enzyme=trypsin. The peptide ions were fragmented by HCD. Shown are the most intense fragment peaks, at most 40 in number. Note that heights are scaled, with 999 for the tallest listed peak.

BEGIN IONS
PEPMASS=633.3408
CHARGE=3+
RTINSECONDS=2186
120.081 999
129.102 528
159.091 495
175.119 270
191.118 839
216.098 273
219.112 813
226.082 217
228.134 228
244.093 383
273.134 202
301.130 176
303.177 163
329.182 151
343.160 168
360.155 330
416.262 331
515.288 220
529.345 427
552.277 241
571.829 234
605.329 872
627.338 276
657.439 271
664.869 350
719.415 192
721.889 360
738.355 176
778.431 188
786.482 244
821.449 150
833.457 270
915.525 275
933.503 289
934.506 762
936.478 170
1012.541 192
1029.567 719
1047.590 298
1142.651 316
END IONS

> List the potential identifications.
QDVLNWLNEEKIIQR
ID confidence: 99%
Alternatives: nothing close

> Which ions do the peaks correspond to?
159.091	imm(W)
175.119	y1+
216.098	a2+
226.082	b2-H2O+
228.134	internal-LN
244.093	b2+
273.134	internal-NW-CO
301.130	internal-NW
303.177	y2+
343.160	b3+
416.262	y3+
515.288	y8++
529.345	y4+
552.277	b5-H2O+
571.829	y9++
627.338	prec-H2O+++
657.439	y5+
664.869	y10++
721.889	y11++
738.355	b6-H2O+
778.431	y12++
786.482	y6+
915.525	y7+
1012.541	y8-NH3+
1029.567	y8+
1142.651	y9+

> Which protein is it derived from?
Serine/threonine-protein phosphatase 6 regulatory subunit 3 (PPP6R3, Q5H9R7), residues 180 to 194.

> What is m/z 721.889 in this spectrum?
m/z 721.889 is identified as y11++, representing the last 11 residues (NWLNEEKIIQR), charge 2+.

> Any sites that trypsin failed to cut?
1 altogether: after K11.

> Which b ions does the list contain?
b2 and b3.